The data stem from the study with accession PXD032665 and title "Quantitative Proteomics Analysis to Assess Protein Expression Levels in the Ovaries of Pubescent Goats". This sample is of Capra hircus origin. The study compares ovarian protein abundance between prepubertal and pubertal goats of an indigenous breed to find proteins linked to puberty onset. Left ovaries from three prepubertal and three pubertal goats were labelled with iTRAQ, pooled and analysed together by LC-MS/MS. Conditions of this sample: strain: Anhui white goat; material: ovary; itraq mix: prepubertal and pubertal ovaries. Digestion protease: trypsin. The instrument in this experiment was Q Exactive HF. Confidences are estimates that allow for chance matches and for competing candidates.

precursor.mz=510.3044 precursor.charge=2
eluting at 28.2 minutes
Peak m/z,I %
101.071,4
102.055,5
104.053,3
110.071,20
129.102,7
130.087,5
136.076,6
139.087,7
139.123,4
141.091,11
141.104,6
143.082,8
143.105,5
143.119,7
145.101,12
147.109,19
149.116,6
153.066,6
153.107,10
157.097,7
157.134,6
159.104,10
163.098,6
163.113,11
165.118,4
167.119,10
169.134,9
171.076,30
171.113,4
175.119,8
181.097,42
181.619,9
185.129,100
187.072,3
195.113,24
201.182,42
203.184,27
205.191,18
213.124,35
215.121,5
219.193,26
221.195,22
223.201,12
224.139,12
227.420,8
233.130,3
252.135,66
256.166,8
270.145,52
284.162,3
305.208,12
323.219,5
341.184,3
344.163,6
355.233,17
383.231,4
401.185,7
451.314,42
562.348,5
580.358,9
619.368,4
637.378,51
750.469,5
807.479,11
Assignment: (+42.01)-VAGAEVK(+304.21) 0.90
Modifications: acetylation on the N-terminus and an iTRAQ 8-plex tag on K7
Monoisotopic mass: 1018.5966 Da
Precursor error: -2.3 ppm
Cleavages seen: 4 of 6
From protein: Uncharacterized protein (A0A8C2P714)
Location: 1-7
Assignments: 102.055 E immonium, 185.129 a2, 195.113 b2-H2O, 213.124 b2, 252.135 b3-H2O, 270.145 b3, 341.184 b4, 451.314 y1, 750.469 y4, 807.479 y5